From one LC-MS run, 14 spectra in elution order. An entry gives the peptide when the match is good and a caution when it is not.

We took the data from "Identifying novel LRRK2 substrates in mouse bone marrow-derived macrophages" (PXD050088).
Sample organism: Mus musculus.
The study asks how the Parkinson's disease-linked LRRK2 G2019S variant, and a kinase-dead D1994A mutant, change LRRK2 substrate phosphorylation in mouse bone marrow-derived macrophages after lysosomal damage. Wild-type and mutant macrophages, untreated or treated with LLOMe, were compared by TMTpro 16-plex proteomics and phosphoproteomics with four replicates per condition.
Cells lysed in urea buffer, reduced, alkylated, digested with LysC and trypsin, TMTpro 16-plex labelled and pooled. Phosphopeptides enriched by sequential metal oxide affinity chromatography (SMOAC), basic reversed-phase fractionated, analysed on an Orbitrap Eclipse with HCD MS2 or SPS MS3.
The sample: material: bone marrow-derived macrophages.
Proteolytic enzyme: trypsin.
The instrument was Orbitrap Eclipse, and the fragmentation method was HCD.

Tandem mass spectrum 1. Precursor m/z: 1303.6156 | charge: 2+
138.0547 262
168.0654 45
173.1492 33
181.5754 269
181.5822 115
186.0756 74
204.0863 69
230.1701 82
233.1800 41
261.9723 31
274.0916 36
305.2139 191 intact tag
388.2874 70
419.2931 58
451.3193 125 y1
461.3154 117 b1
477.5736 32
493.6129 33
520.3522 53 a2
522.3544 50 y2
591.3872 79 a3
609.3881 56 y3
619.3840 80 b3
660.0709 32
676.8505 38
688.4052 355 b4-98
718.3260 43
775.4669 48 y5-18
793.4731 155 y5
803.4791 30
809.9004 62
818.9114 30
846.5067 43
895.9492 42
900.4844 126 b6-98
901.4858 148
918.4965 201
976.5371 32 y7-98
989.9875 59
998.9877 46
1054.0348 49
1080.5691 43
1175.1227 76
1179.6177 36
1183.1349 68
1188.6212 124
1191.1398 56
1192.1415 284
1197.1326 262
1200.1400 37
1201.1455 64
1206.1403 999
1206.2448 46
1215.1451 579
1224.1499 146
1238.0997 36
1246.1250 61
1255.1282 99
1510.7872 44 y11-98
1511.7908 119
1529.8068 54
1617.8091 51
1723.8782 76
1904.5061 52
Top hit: [TMTpro]-RSAS[Phospho]PDYNRTNS[Phospho]PSSAK[TMTpro] - likely, 80%; or [TMTpro]-RSASPDY[Phospho]NRTNS[Phospho]PSSAK[TMTpro] - long shot, 10%
The doubt is over which residue is modified.
Measured neutral mass: 2605.217 Da

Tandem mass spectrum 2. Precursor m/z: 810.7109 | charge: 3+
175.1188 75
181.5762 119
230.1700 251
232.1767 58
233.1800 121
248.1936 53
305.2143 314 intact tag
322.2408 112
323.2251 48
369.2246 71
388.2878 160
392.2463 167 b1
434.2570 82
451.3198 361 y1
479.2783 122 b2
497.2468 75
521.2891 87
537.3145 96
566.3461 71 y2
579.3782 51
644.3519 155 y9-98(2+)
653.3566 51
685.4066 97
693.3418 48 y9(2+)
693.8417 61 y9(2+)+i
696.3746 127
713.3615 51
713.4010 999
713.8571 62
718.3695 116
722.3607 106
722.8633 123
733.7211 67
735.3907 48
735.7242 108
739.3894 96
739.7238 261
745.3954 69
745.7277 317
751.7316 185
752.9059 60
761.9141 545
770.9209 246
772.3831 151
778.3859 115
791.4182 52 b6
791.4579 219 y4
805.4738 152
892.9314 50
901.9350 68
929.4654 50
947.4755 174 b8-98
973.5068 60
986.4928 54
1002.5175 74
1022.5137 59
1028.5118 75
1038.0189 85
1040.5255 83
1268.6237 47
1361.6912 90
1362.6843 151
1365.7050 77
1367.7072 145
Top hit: [TMTpro]-SSPSGASS[Phospho]PRSSS[Phospho]PQDK[TMTpro] - toss-up, 55%; or [TMTpro]-SSPSGASS[Phospho]PRSS[Phospho]SPQDK[TMTpro] - long shot, 15%; or [TMTpro]-SSPSGASS[Phospho]PRS[Phospho]SSPQDK[TMTpro] - long shot, 15%
The doubt is over which residue is modified.
Measured neutral mass: 2429.111 Da

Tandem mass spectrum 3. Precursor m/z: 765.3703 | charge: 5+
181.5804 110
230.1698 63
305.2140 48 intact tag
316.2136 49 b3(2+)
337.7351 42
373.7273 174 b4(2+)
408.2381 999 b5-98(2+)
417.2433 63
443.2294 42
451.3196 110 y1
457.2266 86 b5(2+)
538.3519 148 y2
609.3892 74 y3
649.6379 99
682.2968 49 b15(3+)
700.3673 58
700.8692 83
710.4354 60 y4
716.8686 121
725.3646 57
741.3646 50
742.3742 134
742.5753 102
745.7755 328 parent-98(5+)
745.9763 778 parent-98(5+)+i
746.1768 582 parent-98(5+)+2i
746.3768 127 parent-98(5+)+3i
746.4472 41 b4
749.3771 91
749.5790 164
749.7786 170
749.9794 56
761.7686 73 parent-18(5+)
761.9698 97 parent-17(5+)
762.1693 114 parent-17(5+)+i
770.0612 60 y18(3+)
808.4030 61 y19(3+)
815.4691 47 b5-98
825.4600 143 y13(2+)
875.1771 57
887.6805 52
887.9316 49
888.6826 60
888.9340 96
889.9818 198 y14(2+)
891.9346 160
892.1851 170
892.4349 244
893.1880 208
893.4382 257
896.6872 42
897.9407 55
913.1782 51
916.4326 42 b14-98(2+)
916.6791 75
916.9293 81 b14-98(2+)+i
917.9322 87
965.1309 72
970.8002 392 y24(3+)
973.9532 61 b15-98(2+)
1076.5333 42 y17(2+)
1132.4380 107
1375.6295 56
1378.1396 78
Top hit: [TMTpro]-GLRDS[Phospho]PSSSEDREEDEPSSRPVTSQTASK[TMTpro] - very likely, 85%
Formula: C140[13C]14H255N42[15N]4O64P | Error: -1.3 ppm | Measured neutral mass: 3821.815 Da

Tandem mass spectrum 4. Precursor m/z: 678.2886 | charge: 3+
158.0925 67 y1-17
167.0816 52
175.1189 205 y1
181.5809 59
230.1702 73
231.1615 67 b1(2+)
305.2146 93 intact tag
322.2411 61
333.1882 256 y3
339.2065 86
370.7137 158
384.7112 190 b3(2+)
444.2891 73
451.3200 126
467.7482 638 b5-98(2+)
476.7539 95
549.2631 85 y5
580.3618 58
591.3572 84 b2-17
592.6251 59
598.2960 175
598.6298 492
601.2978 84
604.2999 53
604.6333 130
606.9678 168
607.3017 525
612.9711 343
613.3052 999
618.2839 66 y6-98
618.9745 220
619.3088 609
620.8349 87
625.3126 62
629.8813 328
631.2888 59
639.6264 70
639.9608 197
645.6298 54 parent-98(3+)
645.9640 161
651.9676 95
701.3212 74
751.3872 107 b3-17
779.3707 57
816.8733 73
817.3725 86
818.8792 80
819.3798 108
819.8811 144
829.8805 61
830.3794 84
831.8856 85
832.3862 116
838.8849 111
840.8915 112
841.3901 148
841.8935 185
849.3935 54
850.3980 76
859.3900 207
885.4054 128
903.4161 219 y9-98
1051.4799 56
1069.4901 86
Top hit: [TMTpro]-RFC[Carbamidomethyl]PS[Phospho]PSTS[Phospho]SEGTR - likely, 70%; or [TMTpro]-RFC[Carbamidomethyl]PS[Phospho]PS[Phospho]TSSEGTR - long shot, 15%; or [TMTpro]-RFC[Carbamidomethyl]PS[Phospho]PST[Phospho]SSEGTR - long shot, 10%
The doubt is over which residue is modified.
Measured neutral mass: 2031.844 Da

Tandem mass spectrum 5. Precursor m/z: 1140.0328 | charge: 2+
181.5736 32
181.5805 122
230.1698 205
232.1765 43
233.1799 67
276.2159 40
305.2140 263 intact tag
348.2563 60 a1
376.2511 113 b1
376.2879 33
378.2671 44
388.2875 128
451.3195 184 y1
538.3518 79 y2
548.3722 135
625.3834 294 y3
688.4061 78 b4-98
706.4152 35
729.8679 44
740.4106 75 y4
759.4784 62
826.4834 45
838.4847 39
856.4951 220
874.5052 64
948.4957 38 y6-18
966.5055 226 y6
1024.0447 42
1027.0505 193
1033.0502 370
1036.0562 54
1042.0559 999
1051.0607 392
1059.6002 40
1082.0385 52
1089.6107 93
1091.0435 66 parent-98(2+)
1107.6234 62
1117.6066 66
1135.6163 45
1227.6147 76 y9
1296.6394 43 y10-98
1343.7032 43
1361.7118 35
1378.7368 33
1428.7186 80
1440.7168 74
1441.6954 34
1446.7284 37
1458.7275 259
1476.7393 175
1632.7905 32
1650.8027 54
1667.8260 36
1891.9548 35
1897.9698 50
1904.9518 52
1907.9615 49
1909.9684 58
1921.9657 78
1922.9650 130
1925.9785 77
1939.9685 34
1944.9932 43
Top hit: [TMTpro]-AS[Phospho]SRVS[Phospho]GGFPEDSSK[TMTpro] - toss-up, 55%; or [TMTpro]-ASS[Phospho]RVS[Phospho]GGFPEDSSK[TMTpro] - toss-up, 45%
The doubt is over which residue is modified.
Measured neutral mass: 2278.051 Da

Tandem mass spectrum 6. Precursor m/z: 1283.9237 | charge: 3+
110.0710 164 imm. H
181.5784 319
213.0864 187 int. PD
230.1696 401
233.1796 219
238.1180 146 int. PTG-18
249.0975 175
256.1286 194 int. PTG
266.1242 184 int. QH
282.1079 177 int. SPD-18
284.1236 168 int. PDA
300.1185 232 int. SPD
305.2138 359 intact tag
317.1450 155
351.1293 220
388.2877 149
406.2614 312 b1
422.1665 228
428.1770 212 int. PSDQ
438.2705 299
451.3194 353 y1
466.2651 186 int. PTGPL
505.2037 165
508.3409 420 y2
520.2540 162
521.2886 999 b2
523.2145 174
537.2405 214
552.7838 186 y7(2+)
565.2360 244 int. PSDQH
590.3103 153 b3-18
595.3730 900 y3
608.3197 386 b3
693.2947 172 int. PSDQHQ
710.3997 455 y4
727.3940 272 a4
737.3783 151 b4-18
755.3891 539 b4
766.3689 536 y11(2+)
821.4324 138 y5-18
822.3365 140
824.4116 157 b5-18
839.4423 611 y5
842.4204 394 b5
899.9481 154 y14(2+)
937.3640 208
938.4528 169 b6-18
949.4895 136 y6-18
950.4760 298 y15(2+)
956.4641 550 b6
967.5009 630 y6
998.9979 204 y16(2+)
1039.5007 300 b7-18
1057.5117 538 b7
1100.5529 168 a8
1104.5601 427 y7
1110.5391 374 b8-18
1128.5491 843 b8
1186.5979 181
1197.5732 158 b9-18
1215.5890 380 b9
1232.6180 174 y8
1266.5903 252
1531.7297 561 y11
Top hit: [TMTpro]-TDSFSNTASSPDATS[Phospho]PTGPLPSDQHQEDSGK[TMTpro] - toss-up, 55%; or [TMTpro]-TDSFSNTASS[Phospho]PDATSPTGPLPSDQHQEDSGK[TMTpro] - long shot, 30%; or [TMTpro]-TDSFSNTASSPDAT[Phospho]SPTGPLPSDQHQEDSGK[TMTpro] - long shot, 5%; or [TMTpro]-TDSFSNTAS[Phospho]SPDATSPTGPLPSDQHQEDSGK[TMTpro] - long shot, 5%
The doubt is over which residue is modified.
Measured neutral mass: 3848.749 Da

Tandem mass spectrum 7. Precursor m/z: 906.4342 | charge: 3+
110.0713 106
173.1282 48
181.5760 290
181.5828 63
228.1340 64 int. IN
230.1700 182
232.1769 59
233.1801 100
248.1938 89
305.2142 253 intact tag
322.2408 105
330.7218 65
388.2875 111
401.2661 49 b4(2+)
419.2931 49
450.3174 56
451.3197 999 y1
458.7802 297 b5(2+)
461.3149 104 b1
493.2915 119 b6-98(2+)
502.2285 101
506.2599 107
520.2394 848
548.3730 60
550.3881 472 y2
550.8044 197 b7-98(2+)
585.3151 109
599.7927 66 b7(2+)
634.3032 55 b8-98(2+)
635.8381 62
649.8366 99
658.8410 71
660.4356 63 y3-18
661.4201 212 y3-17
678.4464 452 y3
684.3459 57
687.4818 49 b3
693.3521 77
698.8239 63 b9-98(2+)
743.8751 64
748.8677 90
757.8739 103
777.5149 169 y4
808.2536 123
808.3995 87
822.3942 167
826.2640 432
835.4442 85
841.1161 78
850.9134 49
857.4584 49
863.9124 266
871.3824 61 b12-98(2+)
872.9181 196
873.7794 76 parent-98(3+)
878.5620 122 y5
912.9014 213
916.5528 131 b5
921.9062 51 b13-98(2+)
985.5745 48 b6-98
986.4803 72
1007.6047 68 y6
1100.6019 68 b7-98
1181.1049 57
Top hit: [TMTpro]-RIINDS[Phospho]DS[Phospho]ESEETVQVK[TMTpro] - very likely, 95%; or [TMTpro]-RIINDS[Phospho]DSES[Phospho]EETVQVK[TMTpro] - long shot, 5%
The doubt is over which residue is modified.
Formula: C95[13C]14H185N25[15N]4O46P2 | Error: -1.7 ppm | Measured neutral mass: 2716.281 Da

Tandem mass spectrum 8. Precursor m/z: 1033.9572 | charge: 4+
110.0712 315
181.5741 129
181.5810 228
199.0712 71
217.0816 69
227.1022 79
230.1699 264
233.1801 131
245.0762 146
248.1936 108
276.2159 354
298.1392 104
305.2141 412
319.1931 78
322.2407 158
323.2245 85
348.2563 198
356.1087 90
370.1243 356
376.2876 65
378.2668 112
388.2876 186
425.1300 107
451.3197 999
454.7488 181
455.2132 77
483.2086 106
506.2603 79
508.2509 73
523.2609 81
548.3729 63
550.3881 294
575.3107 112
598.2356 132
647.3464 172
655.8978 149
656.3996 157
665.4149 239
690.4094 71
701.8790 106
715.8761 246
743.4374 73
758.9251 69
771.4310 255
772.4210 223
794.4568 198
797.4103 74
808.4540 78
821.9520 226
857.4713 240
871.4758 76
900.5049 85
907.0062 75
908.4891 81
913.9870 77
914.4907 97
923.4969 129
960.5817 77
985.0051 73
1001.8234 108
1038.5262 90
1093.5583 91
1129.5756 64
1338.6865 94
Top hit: unknown
Measured neutral mass: 4131.800 Da

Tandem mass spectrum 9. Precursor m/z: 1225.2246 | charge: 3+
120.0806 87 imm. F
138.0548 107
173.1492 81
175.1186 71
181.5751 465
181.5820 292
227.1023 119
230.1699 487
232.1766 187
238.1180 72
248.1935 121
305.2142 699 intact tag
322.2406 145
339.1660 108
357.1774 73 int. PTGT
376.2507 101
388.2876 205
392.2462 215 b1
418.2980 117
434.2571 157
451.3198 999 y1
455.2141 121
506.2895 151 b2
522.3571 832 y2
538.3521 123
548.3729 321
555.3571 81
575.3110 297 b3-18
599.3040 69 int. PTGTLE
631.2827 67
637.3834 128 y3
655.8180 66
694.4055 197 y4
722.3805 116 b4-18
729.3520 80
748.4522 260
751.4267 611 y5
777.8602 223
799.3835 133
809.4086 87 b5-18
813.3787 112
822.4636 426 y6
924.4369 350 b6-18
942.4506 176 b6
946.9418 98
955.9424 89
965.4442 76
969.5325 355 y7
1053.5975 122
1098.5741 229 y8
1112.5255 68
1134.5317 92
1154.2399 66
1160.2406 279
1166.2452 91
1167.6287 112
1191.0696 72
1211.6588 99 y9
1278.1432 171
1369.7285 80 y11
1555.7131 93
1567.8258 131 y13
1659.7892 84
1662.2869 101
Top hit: [TMTpro]-SNSFSDEREFSAPS[Phospho]T[Phospho]PTGTLEFAGGDAK[TMTpro] - long shot, 25%; or [TMTpro]-SNSFSDEREFS[Phospho]APST[Phospho]PTGTLEFAGGDAK[TMTpro] - long shot, 20%; or [TMTpro]-SNS[Phospho]FSDEREFSAPST[Phospho]PTGTLEFAGGDAK[TMTpro] - long shot, 10%; or [TMTpro]-SNSFSDEREFS[Phospho]APS[Phospho]TPTGTLEFAGGDAK[TMTpro] - long shot, 10%
The doubt is over which residue is modified.
Measured neutral mass: 3672.652 Da

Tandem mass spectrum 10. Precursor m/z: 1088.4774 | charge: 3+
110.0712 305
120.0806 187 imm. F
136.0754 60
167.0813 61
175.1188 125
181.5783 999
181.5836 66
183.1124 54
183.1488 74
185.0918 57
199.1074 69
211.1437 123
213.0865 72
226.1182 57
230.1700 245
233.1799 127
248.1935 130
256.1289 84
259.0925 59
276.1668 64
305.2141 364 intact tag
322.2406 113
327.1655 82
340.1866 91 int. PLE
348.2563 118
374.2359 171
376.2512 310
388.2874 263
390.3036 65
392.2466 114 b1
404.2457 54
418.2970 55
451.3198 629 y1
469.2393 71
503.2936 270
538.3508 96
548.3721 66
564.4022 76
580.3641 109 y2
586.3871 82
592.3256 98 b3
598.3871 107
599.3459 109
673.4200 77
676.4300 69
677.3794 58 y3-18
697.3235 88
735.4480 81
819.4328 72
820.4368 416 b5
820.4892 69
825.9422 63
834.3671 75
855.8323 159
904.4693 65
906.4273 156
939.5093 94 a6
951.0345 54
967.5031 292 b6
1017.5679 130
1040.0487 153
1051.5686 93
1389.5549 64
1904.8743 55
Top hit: [TMTpro]-SAELDFPLEEPDSM[Oxidation]GGDS[Phospho]GSM[Oxidation]DEK[TMTpro] - long shot, 30%; or [TMTpro]-SAELDFPLEEPDSM[Oxidation]GGDSGS[Phospho]M[Oxidation]DEK[TMTpro] - long shot, 25%; or [TMTpro]-SAELDFPLEEPDS[Phospho]M[Oxidation]GGDSGSM[Oxidation]DEK[TMTpro] - long shot, 25%
The doubt is over which residue is modified.
Measured neutral mass: 3262.410 Da

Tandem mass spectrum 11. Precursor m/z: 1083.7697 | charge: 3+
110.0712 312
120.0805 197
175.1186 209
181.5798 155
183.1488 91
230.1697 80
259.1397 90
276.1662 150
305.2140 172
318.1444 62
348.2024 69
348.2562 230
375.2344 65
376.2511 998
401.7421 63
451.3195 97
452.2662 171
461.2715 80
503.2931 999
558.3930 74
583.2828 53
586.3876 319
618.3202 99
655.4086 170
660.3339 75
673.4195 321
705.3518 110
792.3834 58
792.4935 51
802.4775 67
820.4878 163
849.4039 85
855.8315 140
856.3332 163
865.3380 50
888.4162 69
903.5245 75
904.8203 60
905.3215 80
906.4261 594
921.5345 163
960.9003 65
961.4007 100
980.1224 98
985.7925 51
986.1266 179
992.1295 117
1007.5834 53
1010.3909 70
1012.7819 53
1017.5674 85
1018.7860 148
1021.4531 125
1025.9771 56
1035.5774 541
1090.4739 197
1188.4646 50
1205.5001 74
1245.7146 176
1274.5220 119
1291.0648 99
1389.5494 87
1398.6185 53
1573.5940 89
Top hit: unidentified
Measured neutral mass: 3248.287 Da

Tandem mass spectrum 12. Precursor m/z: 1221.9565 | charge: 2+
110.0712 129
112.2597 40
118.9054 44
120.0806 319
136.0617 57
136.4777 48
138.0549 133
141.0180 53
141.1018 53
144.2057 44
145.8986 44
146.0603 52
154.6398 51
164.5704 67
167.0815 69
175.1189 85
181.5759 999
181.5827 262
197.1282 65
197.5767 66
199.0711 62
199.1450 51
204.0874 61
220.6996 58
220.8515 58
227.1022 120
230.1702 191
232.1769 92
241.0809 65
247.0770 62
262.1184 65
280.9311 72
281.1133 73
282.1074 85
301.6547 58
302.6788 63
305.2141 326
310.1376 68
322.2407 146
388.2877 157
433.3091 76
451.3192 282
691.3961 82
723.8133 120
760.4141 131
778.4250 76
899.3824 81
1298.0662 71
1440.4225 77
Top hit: unknown
Measured neutral mass: 2441.898 Da

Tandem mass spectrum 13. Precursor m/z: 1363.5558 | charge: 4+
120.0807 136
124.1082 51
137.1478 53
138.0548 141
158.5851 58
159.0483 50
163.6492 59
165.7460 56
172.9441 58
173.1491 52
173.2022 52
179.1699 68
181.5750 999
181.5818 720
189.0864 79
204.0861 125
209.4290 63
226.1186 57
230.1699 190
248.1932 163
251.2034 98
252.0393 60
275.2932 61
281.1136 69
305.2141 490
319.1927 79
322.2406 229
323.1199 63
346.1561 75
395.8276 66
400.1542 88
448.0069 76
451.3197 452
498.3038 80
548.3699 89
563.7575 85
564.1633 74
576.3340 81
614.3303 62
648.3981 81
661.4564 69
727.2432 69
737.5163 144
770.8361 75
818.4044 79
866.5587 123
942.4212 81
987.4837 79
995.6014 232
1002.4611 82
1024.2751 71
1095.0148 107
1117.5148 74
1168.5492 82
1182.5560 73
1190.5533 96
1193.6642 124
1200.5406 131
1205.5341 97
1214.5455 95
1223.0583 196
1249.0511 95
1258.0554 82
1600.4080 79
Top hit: none found
Measured neutral mass: 5450.194 Da

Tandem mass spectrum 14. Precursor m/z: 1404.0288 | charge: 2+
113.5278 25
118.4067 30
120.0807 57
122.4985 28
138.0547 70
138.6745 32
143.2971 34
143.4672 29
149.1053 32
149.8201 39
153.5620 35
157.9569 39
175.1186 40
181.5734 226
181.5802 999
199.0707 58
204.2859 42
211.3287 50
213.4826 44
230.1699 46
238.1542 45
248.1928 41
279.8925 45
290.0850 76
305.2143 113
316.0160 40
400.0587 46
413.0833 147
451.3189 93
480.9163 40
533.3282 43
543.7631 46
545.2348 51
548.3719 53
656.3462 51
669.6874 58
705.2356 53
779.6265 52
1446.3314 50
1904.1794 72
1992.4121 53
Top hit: unknown
Measured neutral mass: 2806.043 Da